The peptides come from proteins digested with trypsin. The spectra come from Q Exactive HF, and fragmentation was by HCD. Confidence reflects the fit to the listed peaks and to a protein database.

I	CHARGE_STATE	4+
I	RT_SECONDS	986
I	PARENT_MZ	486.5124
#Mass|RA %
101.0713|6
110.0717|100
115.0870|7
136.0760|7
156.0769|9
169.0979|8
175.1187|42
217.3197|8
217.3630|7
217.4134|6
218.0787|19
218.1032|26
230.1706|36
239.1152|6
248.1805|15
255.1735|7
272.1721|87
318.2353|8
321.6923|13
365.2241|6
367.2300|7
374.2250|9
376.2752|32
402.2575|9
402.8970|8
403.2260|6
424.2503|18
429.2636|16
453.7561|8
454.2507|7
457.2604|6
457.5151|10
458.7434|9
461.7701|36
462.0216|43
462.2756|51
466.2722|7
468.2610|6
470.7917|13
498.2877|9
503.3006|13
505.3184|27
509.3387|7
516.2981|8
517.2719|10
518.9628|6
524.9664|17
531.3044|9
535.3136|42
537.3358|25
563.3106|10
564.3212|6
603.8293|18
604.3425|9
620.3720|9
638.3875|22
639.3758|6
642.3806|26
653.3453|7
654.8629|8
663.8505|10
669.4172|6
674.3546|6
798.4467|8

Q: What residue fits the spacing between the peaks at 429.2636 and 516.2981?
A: The gap equals 87.0345 and corresponds to serine (S), which has a residue mass of 87.0320.

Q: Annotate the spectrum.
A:
376.2752  y1 +K(tmt)
505.3184  y2 +E
642.3806  y3 +H
321.6923  y3^2
462.2756  y6^2 +PAL
563.3106  y8^2 +SD
663.8505  y11^2 +GGS
429.2636  b2 +(tmt)-AQ
516.2981  b3 +S
674.3546  b5 +TG
498.2877  b3-H2O
101.0713  imm(Q)
110.0717  imm(H)
230.1706  cleaved tag

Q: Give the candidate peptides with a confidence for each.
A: (tmt)-AQSTGGSSDPALHEK(tmt)
Confidence in the match: 0.99